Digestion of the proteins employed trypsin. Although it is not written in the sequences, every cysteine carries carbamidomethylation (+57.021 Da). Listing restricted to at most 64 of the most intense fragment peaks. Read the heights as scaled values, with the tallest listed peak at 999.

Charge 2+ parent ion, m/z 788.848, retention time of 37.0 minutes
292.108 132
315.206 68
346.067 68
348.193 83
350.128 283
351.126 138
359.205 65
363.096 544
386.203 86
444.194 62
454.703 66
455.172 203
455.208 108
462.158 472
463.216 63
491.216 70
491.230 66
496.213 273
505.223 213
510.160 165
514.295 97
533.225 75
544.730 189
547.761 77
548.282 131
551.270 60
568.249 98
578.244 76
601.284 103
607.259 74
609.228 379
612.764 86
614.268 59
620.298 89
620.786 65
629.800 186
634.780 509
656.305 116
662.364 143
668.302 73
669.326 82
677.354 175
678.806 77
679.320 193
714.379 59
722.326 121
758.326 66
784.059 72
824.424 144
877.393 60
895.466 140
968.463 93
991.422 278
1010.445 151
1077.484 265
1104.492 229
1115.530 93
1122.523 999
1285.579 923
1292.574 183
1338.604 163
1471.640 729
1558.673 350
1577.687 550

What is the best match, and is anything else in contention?
1) SCDVFKGNTLYADS | very strong, 99%

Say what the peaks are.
{"1122.52": "b_10", "1285.58": "b_11", "1471.64": "b_13", "363.10": "b_3", "634.78": "b_11-17(2+)", "462.16": "b_4", "609.23": "b_5", "991.42": "b_9-18", "496.21": "b_9-18(2+)", "1104.49": "b_10-18", "505.22": "b_9(2+)", "455.17": "y_4", "1338.60": "b_12-18", "292.11": "y_3", "656.31": "y_12-18(2+)", "568.25": "y_5", "968.46": "y_9", "1115.53": "y_10", "386.20": "internal-GNTL", "678.81": "b_12(2+)", "454.70": "b_8(2+)", "463.22": "internal-LYAD"}

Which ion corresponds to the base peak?
At m/z 1122.523: b_10, corresponding to the first 10 residues (SCDVFKGNTL), charge 1+.

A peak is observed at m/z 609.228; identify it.
Peak at m/z 609.228, assigned b_5: the first 5 residues (SCDVF), charge 1+.

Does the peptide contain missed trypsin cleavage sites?
The enzyme failed to cut after K6, giving a count of 1.